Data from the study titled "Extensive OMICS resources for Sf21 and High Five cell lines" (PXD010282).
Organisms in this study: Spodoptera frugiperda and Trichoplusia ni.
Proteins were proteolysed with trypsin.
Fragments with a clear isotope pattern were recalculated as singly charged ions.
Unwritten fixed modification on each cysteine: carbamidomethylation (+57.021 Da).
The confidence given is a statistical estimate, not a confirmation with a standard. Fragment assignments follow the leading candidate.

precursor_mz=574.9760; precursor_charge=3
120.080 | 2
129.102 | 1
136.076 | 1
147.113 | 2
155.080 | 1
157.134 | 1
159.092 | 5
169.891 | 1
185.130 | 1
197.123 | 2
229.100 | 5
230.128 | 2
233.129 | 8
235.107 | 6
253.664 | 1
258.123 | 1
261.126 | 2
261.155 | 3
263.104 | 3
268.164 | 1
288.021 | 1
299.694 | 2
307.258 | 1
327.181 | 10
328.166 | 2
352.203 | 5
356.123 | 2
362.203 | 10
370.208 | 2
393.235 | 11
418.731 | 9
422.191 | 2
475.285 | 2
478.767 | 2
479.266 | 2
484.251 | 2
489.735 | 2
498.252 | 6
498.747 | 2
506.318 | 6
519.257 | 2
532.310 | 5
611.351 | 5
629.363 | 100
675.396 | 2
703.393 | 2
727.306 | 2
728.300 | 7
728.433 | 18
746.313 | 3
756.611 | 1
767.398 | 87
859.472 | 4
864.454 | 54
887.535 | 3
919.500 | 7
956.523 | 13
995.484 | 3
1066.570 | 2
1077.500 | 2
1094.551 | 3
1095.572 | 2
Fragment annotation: y1 (147.113); y3 (261.155); y4 (362.203); y5 (475.285); y6 (532.310); y7 (629.363); y8 (728.433); y9 (859.472); y10 (956.523); y10^2+ (478.767); b3 (393.235); b3^2+ (197.123); b4 (506.318); b4^2+ (253.664); b5^2+ (327.181); b6 (767.398); b7 (864.454); b8 (995.484); b8^2+ (498.252); b9 (1094.551); y1-H2O (129.102); y7-H2O (611.351); b2-NH3^2+ (120.080); b8-NH3^2+ (489.735); a9 (1066.570); int PG (155.080); int PM (229.100); int LM[Oxidation] (261.126); int PGL (268.164); int PMV (328.166)
Interpretation: RVHLM[Oxidation]NPMVPGLTGGK (99%)
Elemental formula: C74H127N23O20S2
Theoretical neutral mass: 1721.9069 Da
Error: -0.4 ppm
Matched intensity: 80%
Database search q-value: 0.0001
Measured neutral mass: 1721.906 Da
Residues the ladder does not order: R1-H3